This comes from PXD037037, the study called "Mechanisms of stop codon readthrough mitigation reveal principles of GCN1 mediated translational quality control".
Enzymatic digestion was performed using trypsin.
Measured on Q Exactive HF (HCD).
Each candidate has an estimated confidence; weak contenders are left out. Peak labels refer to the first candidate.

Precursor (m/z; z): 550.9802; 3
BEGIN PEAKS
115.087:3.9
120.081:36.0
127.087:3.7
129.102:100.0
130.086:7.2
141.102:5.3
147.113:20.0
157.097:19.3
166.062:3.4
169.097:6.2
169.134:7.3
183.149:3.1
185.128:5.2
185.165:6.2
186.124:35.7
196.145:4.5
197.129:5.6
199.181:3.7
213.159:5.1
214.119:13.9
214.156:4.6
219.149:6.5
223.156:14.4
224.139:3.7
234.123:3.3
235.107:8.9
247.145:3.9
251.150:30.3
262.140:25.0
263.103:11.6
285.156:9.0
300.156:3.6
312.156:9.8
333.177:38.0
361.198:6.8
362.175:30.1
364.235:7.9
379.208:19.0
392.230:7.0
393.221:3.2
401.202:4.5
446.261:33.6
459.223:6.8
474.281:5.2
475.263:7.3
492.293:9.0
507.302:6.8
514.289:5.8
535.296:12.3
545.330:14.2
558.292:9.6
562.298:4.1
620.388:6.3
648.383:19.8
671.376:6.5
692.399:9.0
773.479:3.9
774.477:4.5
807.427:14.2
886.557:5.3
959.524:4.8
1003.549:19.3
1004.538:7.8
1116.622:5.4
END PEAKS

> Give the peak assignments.
120.081 = Imm-F, 129.102 = a2, 130.086 = y1-NH3, 147.113 = y1, 157.097 = b2, 169.134 = int(PV-CO), 185.128 = int(IA), 185.165 = int(VI-CO), 197.129 = int(PV), 213.159 = int(VI), 219.149 = int(FV-CO), 223.156 = int(IH-CO), 235.107 = int(DF-CO), 247.145 = int(FV), 251.150 = int(IH), 262.140 = y2, 263.103 = int(DF), 285.156 = b3, 300.156 = int(IAD), 312.156 = int(PVD), 333.177 = y3, 364.235 = int(IHL), 379.208 = int(QIH), 446.261 = y4, 459.223 = int(PVDF), 492.293 = int(QIHL), 507.302 = a5, 535.296 = b5, 545.330 = y5, 558.292 = int(PVDFV), 620.388 = a6, 648.383 = b6, 671.376 = int(PVDFVI), 692.399 = y6, 807.427 = y7, 959.524 = b9, 1003.549 = y9, 1116.622 = y10

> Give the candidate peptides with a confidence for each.
GVQIHLPVDFVIADK, near certain